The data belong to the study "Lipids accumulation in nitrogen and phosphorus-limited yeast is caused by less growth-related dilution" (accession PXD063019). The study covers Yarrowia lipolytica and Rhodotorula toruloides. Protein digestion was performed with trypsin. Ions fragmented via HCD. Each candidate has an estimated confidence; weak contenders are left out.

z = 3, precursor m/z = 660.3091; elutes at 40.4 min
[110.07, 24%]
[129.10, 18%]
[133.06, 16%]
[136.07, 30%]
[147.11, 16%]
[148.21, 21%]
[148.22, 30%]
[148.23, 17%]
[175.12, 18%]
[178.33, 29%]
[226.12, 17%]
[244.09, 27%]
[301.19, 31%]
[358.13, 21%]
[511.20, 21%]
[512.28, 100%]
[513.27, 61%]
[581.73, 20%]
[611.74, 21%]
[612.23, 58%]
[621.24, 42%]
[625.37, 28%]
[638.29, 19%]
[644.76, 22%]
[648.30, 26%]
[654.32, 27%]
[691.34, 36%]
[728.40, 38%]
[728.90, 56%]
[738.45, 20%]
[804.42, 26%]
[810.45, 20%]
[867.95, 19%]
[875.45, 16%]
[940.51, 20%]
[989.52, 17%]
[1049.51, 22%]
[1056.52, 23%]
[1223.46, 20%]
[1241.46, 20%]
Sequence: EEVHHYQ(+0.98)DSDLLPNGPK (0.60)
Identified fragments:
- 110.07: immonium H
- 129.10: y1-H2O
- 136.07: immonium Y
- 147.11: y1
- 301.19: y3
- 511.20: b8-H2O^2+
- 512.28: y5
- 612.23: b10-H2O^2+
- 621.24: b10^2+
- 625.37: y6
- 738.45: y7
- 940.51: y9
- 1223.46: b10-H2O
- 1241.46: b10